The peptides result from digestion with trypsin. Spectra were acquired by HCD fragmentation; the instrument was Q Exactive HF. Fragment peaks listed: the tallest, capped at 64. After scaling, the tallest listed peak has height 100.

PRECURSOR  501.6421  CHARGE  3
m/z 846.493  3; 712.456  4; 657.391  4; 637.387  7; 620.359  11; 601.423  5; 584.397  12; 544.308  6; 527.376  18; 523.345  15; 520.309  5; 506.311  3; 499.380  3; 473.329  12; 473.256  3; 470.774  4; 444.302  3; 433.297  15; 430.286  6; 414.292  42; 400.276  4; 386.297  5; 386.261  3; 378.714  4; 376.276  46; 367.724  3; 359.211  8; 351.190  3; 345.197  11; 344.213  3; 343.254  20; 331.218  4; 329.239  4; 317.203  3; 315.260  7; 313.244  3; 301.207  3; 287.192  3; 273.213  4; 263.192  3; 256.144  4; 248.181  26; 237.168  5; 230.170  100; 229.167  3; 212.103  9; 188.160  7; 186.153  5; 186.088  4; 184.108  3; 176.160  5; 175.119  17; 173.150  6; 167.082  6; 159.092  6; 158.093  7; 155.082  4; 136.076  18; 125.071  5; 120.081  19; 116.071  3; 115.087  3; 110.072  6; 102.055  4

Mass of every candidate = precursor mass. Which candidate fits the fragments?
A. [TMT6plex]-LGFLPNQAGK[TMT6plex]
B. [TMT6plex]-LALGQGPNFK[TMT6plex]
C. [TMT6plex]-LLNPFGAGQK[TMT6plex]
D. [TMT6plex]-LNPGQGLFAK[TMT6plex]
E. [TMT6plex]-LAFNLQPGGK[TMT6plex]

B
Matching the b and y ions to the spectrum gives 4 for A, 9 for B, 2 for C, 2 for D and 4 for E.

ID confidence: 0.99
Peak annotations:
ion	m/z
y1	376.276
y2	523.345
y3	637.387
y4^2	367.724
b1	343.254
b2	414.292
b3	527.376
b4	584.397
b5	712.456
y3-NH3	620.359
y4-NH3^2	359.211
a1	315.260
a2	386.297
a3	499.380
imm. F	120.081
whole tag	230.170